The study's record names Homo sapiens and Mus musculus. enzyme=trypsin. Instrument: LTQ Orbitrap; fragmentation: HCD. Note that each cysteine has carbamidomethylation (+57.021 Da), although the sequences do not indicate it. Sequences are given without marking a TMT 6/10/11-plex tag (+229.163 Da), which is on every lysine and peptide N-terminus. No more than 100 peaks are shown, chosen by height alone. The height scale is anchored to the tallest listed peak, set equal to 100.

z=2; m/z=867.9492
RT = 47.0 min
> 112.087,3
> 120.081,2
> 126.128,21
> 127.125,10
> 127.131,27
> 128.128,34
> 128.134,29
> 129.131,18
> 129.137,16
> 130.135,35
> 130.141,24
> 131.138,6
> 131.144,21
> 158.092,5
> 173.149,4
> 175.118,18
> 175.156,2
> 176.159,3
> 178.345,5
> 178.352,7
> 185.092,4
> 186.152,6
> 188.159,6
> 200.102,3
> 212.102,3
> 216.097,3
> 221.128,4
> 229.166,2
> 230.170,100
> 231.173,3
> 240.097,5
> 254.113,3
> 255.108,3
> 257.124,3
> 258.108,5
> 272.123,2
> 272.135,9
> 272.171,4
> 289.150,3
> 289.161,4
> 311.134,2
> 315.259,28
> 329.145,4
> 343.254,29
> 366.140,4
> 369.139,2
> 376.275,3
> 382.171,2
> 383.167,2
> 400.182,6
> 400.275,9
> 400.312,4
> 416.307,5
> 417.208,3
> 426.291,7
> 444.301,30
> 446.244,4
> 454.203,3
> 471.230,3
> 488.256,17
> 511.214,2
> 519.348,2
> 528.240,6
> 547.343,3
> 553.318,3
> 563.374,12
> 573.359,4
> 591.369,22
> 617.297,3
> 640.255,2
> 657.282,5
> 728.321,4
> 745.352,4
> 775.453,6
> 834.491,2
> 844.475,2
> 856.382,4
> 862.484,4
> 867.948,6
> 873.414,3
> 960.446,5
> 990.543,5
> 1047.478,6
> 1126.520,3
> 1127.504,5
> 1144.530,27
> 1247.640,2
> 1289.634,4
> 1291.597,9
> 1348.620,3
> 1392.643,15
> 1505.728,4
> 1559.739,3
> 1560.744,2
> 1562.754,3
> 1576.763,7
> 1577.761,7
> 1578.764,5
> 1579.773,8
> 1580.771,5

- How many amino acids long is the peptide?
  It has 13 residues.

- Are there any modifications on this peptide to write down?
  Nope.

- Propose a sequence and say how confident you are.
  ITFPSSQQEAQNR, probability 99%

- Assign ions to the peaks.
  175.118 (y1), 289.161 (y2), 488.256 (y4), 617.297 (y5), 745.352 (y6), 873.414 (y7), 960.446 (y8), 1047.478 (y9), 1144.530 (y10), 1291.597 (y11), 1392.643 (y12), 343.254 (b1), 444.301 (b2), 591.369 (b3), 775.453 (b5), 862.484 (b6), 990.543 (b7), 1247.640 (b9), 158.092 (y1-NH3), 272.135 (y2-NH3), 471.230 (y4-NH3), 856.382 (y7-NH3), 1126.520 (y10-H2O), 1127.504 (y10-NH3), 426.291 (b2-H2O), 573.359 (b3-H2O), 844.475 (b6-H2O), 315.259 (a1), 416.307 (a2), 563.374 (a3), 834.491 (a6), 867.948 (p^2+), 185.092 (PS internal), 200.102 (AQ internal), 216.097 (SQ internal), 240.097 (QE-H2O internal), 254.113 (PSS-H2O internal), 257.124 (QQ internal), 258.108 (QE internal), 272.123 (PSS internal), 311.134 (QEA-H2O internal), 329.145 (QEA internal), 400.182 (PSSQ internal), 528.240 (PSSQQ internal), 657.282 (PSSQQE internal), 112.087 (immonium R-NH3), 120.081 (immonium F), 230.170 (cleaved tag), 126.128 (reporter), 127.125 (reporter), 127.131 (reporter), 128.128 (reporter), 128.134 (reporter), 129.131 (reporter), 129.137 (reporter), 130.135 (reporter), 130.141 (reporter), 131.138 (reporter), 131.144 (reporter), 231.173 (cleaved tag iso1)

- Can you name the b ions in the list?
  b1, b2, b3, b5, b6, b7 and b9.

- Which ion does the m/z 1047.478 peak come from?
  m/z 1047.478 is labelled y9, which refers to the last 9 residues (SSQQEAQNR), charge 1+.

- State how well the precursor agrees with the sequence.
  That is an error of -3.5 ppm, since the calculated m/z is 867.9523.

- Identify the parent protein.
  Chromosome transmission fidelity protein 18 homolog (CHTF18, Q8WVB6, Homo sapiens), residues 717 to 729.